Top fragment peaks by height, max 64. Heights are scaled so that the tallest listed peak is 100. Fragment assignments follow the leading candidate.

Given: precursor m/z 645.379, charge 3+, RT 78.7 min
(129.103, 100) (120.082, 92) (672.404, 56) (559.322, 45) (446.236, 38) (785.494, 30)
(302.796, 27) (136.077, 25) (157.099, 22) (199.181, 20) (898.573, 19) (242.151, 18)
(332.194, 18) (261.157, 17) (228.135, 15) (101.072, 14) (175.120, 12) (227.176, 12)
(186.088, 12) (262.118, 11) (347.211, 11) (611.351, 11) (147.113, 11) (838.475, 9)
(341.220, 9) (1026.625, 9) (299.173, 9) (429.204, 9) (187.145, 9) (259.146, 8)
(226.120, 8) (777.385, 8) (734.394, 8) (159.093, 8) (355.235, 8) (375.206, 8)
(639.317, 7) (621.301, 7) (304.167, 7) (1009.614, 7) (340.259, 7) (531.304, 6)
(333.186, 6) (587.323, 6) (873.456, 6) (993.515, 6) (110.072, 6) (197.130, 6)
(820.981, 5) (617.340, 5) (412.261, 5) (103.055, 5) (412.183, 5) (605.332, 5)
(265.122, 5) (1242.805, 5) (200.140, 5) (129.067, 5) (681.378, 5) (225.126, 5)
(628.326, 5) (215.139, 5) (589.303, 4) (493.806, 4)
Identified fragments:
147.113: y1 +K
261.157: y2 +N
332.194: y3 +A
446.236: y4 +N
559.322: y5 +L
672.404: y6 +L
785.494: y7 +L
898.573: y8 +L
1026.625: y9 +Q
157.099: b2 +GV
304.167: b3 +F
429.204: y4-NH3
1009.614: y9-NH3
777.385: b8-H2O
129.103: a2
186.088: internal NA
187.145: internal TL-CO
197.130: internal TL-H2O
199.181: internal LL-CO
200.140: internal LN-CO
215.139: internal TL
227.176: internal LL
228.135: internal LN
242.151: internal LQ
262.118: internal FGG
265.122: internal YT
299.173: internal LNA
340.259: internal LLL
341.220: internal LLN
355.235: internal LQL
375.206: internal FGGL
101.072: imm. Q
120.082: imm. F
136.077: imm. Y
Candidates, best first:
  GVFGGLYTLQLLLLNANK | almost certain, 99%
Mods: none; Formula: C91H148N22O24; Bond coverage: 11 of 17; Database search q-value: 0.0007

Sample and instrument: Organisms in this study: Mus musculus and Rattus norvegicus. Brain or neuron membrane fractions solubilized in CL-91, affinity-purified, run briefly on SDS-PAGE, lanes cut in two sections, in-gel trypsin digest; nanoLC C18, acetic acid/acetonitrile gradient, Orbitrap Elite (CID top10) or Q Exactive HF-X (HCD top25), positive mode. Digestion of the proteins employed trypsin. Fragmentation | HCD.